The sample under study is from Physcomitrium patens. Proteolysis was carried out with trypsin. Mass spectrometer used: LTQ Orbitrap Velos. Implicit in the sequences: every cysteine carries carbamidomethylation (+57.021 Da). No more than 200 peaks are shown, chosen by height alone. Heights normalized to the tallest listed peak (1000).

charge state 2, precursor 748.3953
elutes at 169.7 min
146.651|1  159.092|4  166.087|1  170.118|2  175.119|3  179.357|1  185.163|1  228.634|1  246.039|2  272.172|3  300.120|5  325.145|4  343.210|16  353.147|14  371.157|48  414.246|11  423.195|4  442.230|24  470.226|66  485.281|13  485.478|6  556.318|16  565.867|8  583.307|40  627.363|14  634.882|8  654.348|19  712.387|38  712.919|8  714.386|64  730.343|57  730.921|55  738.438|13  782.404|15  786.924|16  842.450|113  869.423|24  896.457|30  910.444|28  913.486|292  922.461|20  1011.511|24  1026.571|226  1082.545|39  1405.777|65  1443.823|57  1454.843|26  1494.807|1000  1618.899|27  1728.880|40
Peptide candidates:
1. [Gln->pyro-Glu]-QTSAVIAQSAAAAPAR [very strong]
Formula: C63H106N20O22
Error: -2.0 ppm
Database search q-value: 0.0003
Source protein: AB hydrolase-1 domain-containing protein (LOC112275053, A0A2K1IM31)
Order taken from the database: Q1-S3, P14-A15
Fragment ions:
ion	m/z
y1	175.119
y3	343.210
y4	414.246
y5	485.281
y6	556.318
y7	627.363
y8	714.386
y9	842.450
y10	913.486
y11	1026.571
b3	300.120
b4	371.157
b5	470.226
b6	583.307
b7	654.348
b8	782.404
b9	869.423
b11	1011.511
b12	1082.545
y10-NH3	896.457
b4-H2O	353.147
b10-H2O	922.461
a5	442.230